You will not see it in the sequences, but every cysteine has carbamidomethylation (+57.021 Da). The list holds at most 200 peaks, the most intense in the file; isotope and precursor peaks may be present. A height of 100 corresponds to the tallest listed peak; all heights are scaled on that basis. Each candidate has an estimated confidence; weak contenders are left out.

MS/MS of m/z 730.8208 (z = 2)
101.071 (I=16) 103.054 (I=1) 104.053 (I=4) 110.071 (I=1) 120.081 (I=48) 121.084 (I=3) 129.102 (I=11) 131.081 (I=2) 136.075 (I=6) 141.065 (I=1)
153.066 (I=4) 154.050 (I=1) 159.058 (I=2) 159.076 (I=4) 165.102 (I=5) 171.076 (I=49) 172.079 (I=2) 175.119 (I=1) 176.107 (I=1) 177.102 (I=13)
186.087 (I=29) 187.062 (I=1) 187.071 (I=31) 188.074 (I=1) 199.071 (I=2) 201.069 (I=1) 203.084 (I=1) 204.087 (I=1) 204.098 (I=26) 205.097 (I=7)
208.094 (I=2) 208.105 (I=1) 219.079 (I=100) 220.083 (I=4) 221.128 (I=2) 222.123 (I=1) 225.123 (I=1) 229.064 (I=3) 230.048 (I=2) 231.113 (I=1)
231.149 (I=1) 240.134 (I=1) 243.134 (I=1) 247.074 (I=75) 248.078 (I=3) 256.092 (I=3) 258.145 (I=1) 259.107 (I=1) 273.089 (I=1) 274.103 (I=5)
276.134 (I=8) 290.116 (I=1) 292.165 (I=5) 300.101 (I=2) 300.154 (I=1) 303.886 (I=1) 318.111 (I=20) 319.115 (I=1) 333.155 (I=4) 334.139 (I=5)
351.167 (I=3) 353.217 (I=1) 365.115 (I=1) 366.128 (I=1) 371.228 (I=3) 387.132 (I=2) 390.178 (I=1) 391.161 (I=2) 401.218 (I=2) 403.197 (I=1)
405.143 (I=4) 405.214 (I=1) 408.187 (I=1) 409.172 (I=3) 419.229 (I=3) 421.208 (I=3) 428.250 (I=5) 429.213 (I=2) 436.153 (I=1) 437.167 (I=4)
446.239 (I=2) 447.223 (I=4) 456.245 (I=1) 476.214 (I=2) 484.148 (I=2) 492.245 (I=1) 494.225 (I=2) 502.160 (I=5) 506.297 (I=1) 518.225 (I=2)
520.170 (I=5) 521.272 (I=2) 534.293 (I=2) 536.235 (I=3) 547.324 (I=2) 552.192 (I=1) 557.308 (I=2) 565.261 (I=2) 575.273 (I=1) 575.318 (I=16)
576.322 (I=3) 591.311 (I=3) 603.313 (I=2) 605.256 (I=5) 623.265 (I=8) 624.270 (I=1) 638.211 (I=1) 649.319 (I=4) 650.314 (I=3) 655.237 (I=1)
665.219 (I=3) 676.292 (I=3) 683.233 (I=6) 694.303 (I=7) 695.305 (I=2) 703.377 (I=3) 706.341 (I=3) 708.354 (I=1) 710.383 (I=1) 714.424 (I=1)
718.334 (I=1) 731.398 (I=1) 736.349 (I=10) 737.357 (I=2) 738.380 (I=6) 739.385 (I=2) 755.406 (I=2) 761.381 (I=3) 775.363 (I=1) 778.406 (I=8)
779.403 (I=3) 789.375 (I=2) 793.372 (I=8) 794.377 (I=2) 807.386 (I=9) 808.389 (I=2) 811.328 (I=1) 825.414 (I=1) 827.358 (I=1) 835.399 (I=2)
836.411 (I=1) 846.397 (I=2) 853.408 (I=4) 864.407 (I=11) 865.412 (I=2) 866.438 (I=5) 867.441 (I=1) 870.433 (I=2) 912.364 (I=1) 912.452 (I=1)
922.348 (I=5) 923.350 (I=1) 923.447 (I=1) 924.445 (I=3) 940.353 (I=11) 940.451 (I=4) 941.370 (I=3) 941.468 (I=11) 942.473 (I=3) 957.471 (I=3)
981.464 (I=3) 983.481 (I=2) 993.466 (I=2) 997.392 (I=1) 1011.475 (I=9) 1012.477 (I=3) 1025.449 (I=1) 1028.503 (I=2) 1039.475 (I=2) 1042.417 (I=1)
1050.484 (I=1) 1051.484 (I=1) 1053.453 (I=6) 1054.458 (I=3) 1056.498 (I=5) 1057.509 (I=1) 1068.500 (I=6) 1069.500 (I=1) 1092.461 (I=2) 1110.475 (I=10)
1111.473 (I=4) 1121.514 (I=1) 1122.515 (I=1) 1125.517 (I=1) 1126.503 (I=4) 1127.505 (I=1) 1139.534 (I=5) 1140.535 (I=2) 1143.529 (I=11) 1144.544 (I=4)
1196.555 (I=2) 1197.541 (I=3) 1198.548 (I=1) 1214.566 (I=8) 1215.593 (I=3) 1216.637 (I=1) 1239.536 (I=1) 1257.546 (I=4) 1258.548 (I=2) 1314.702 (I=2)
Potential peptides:
#1 DMASN(deam)YKELGFQG, probability 99%
Modifications: deamidation on N5
Molecular formula: C63H93N15O23S
Calculated mass: 1459.6289 Da
Mass error: -1.3 ppm
Intensity explained: 64%
Bonds covered: 10 of 12
Source protein: Myoglobin (MB, P02144)
Residues: 142-154
Observed mass: 1459.627 Da
Stretches of unproven order: D1-M2, Q12-G13
Peak labels: a2 = 219.079 | b2 = 247.074 | immonium F = 120.081 | y2-17 = 187.071 | y2-18 = 186.087 | y2 = 204.098 | b3 = 318.111 | immonium Q = 101.071 | int(GF-28) = 177.102 | y10 = 1143.529 | y8 = 941.468 | b10 = 1110.475 | y11 = 1214.566 | int(FQ) = 276.134 | y7 = 778.406 | int(GF) = 205.097 | b9 = 1053.453 | immonium Y = 136.075 | b6 = 683.233 | y9 = 1056.498 | int(ASN(deam)) = 274.103 | b5-18 = 502.160 | b5 = 520.170 | y3-17 = 334.139 | int(YK) = 292.165 | int(KELG) = 428.250 | b10 M+1 = 1111.473 | int(ELGF) = 447.223 | b4 = 405.143 | b11 = 1257.546 | int(ASN(deam)Y) = 437.167 | int(AS) = 159.076 | y3-18 = 333.155 | y10-17 = 1126.503 | a2 M+1 = 220.083 | immonium M = 104.053 | y3 = 351.167 | y7 M+1 = 779.403 | y7-17 = 761.381 | y11-17 = 1197.541 | b2 M+1 = 248.078 | int(ASN(deam)-18) = 256.092 | b6-18 = 665.219 | int(KEL) = 371.228 | int(N(deam)YKE) = 536.235 | y8 M+1 = 942.473 | y6 = 650.314 | b9 M+1 = 1054.458 | y8-17 = 924.445 | b2-18 = 229.064 | int(YKE) = 421.208 | immonium F M+1 = 121.084 | y5 = 521.272 | b4-18 = 387.132 | int(SN(deam)YK) = 494.225 | int(LGFQ) = 446.239 | int(YKEL) = 534.293 | b11 M+1 = 1258.548 | int(AS-28) = 131.081 | b9-18^2 = 518.225 | b3-18 = 300.101 | y4-17 = 391.161 | b10-18 = 1092.461 | y11-18 = 1196.555 | y9-17 = 1039.475 | int(MA) = 203.084 | int(AS-18) = 141.065 | int(ELG) = 300.154 | a6 = 655.237 | b3 M+1 = 319.115 | y9 M+1 = 1057.509 | int(KE) = 258.145 | int(SN(deam)Y) = 366.128 | b11-18 = 1239.536 | y10-18 = 1125.517 | y10-17 M+1 = 1127.505 | a3 = 290.116 | b7 = 811.328 | y2-17 M+1 = 188.074 | int(KEL-18) = 353.217 | int(EL) = 243.134 | int(YKE-18) = 403.197 | y11-17 M+1 = 1198.548 | int(EL-18) = 225.123 | y4 = 408.187 | y4-18 = 390.178 | int(KE-18) = 240.134

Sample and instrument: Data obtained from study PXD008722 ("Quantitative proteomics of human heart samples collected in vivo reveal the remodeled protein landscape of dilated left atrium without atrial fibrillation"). Taxon: Homo sapiens. Sample conditions: material: right atrium biopsy; clinical group: mitral valve regurgitation; fraction: 1. Proteins were digested with trypsin. Instrument and fragmentation method: Q Exactive, HCD.